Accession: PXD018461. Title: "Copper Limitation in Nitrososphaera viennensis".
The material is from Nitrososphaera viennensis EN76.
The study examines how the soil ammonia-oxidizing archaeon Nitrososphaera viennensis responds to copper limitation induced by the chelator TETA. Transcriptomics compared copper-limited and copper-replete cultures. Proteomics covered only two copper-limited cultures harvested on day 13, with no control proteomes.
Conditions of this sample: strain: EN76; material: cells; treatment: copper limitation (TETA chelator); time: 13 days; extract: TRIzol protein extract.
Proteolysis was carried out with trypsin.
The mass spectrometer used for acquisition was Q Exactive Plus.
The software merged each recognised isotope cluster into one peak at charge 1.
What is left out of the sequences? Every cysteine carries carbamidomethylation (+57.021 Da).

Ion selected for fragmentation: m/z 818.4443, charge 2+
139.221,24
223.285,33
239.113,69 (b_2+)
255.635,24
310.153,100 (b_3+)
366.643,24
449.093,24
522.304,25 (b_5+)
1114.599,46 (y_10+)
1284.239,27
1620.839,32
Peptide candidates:
1. THALVLDVSDRANPK (prob. 60%)